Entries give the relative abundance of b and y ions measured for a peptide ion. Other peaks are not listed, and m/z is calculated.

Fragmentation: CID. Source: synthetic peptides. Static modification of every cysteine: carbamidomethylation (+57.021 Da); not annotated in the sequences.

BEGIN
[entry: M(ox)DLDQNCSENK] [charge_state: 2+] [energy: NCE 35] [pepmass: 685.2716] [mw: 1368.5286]
ProductMz             Relative intensity    Ion
261.156               21                    y2
263.070               29                    b2
319.134               1                     y5++
376.154               48                    b3
376.156               48                    y6++
390.198               10                    y3
440.185               1                     y7++
477.230               38                    y4
491.181               38                    b4
497.698               1                     y8++
554.240               11                    y9++
611.754               2                     y10++
619.239               25                    b5
637.261               41                    y5
733.282               17                    b6
751.304               51                    y6
879.362               54                    y7
893.313               18                    b7
980.345               7                     b8
994.389               100                   y8
1107.474              36                    y9
1109.387              21                    b9
1222.500              4                     y10
1223.430              12                    b10
END

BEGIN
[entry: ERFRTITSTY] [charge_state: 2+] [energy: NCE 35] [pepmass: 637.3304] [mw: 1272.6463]
ProductMz             Relative intensity    Ion
182.081               1                     y1
283.129               6                     y2
286.151               3                     b2
345.688               2                     b5++
370.161               3                     y3
402.230               1                     b6++
433.219               1                     b3
452.754               4                     b7++
471.209               1                     y4
496.270               5                     b8++
546.793               26                    b9++
572.809               100                   y9++
584.293               1                     y5
589.320               4                     b4
685.340               1                     y6
690.368               1                     b5
803.452               1                     b6
841.441               2                     y7
904.500               1                     b7
988.510               9                     y8
991.532               1                     b8
1092.580              1                     b9
END

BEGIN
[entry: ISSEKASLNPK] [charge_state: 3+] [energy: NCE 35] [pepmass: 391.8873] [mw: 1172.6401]
ProductMz             Relative intensity    Ion
147.113               1                     y1
179.608               1                     y3++
201.123               7                     b2
236.150               1                     y4++
244.166               1                     y2
273.150               1                     b5++
279.666               1                     y5++
288.155               1                     b3
308.669               1                     b6++
315.184               1                     y6++
352.185               1                     b7++
358.208               1                     y3
379.232               1                     y7++
408.727               1                     b8++
417.198               1                     b4
443.753               1                     y8++
465.748               1                     b9++
471.293               1                     y4
487.269               74                    y9++
514.275               1                     b10++
530.785               100                   y10++
545.293               1                     b5
558.325               2                     y5
616.330               1                     b6
629.362               1                     y6
703.362               1                     b7
757.457               1                     y7
816.446               1                     b8
886.499               1                     y8
930.489               1                     b9
END

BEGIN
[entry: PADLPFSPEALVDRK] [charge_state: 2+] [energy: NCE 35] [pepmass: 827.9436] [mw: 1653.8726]
ProductMz             Relative intensity    Ion
284.124               31                    b3
303.214               10                    y2
397.208               20                    b4
415.740               1                     y7++
418.241               3                     y3
464.267               1                     y8++
494.261               3                     b5
507.783               3                     y9++
517.309               5                     y4
581.317               2                     y10++
629.843               12                    y11++
630.393               18                    y5
641.329               4                     b6
686.385               72                    y12++
701.430               10                    y6
728.361               7                     b7
743.899               14                    y13++
754.891               4                     b14++
779.417               6                     y14++
830.473               1                     y7
927.526               37                    y8
954.457               5                     b9
1014.558              19                    y9
1025.494              2                     b10
1138.578              3                     b11
1161.626              8                     y10
1237.646              3                     b12
1258.679              100                   y11
1352.673              11                    b13
1371.763              5                     y12
1486.790              2                     y13
1508.774              1                     b14
1557.827              1                     y14
END

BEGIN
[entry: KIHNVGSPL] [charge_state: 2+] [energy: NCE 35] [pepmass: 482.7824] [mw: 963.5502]
ProductMz             Relative intensity    Ion
229.155               100                   y2
242.186               4                     b2
247.148               1                     b4++
316.187               8                     y3
325.193               1                     b6++
362.193               3                     y7++
368.709               4                     b7++
373.208               7                     y4
379.245               25                    b3
417.235               29                    b8++
418.735               1                     y8++
472.277               6                     y5
493.288               5                     b4
586.320               14                    y6
592.357               26                    b5
649.378               10                    b6
723.378               12                    y7
736.410               88                    b7
833.463               1                     b8
836.462               2                     y8
END

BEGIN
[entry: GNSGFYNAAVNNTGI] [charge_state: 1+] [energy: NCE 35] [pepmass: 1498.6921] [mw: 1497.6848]
ProductMz             Relative intensity    Ion
518.257               6                     y5
617.325               12                    y6
688.362               43                    y7
740.300               2                     b7
759.400               30                    y8
811.337               14                    b8
873.442               29                    y9
882.374               31                    b9
981.442               94                    b10
1036.506              28                    y10
1095.485              33                    b11
1183.574              2                     y11
1209.528              32                    b12
1240.596              28                    y12
1310.576              100                   b13
1327.628              37                    y13
1367.597              21                    b14
1441.671              7                     y14
END

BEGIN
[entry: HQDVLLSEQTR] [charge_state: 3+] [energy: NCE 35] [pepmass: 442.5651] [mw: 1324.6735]
ProductMz             Relative intensity    Ion
133.566               1                     b2++
138.587               1                     y2++
175.119               4                     y1
191.079               1                     b3++
202.616               1                     y3++
240.614               3                     b4++
266.125               1                     b2
267.138               3                     y4++
276.167               15                    y2
297.156               21                    b5++
310.654               54                    y5++
353.698               70                    b6++
367.196               41                    y6++
381.152               3                     b3
397.214               44                    b7++
404.225               34                    y3
423.738               6                     y7++
461.735               12                    b8++
473.272               1                     y8++
480.220               40                    b4
525.764               8                     b9++
530.785               1                     y9++
533.268               28                    y4
576.288               14                    b10++
593.304               100                   b5
620.300               89                    y5
706.388               44                    b6
733.384               19                    y6
793.420               4                     b7
846.468               1                     y7
922.463               1                     b8
1050.521              1                     b9
END